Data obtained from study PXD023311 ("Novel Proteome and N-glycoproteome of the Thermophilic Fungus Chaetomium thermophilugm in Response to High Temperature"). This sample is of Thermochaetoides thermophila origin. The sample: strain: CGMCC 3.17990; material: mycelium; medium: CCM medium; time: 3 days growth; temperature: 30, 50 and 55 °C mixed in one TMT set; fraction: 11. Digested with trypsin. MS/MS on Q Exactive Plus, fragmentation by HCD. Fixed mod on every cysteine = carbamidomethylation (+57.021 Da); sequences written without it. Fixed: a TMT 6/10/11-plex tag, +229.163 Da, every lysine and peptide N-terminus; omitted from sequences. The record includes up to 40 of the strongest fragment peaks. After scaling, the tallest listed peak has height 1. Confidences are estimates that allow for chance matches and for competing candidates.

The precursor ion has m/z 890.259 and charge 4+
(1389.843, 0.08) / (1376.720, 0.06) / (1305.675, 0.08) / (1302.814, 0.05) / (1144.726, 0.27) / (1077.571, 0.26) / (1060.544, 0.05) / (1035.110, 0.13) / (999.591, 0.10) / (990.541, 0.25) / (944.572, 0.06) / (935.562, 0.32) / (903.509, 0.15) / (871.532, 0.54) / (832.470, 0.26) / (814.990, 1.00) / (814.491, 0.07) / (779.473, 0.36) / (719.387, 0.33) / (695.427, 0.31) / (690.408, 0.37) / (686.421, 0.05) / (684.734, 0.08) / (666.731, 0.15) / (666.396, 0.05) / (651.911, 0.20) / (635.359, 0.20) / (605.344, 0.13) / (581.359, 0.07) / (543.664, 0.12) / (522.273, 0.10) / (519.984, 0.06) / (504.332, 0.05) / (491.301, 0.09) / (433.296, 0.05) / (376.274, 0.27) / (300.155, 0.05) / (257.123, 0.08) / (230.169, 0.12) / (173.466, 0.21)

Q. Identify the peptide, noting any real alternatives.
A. {"LKPYTLQSPAALQQALADLSSALNNDK": "99%"}

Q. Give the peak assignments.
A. 230.17 is intact tag, 257.12 is internal QQ, 300.16 is internal LAD, 376.27 is y1, 491.30 is y2, 605.34 is y3, 651.91 is b7²⁺, 686.42 is b8-H2O²⁺, 695.43 is b8²⁺, 719.39 is y4, 779.47 is b10²⁺, 814.99 is b11²⁺, 832.47 is y5, 871.53 is b12²⁺, 903.51 is y6, 935.56 is b13²⁺, 990.54 is y7, 999.59 is b14²⁺, 1035.11 is b15²⁺, 1060.54 is y8-NH3, 1077.57 is y8, 1302.81 is b7, 1305.68 is y10, 1376.72 is y11, 1389.84 is b8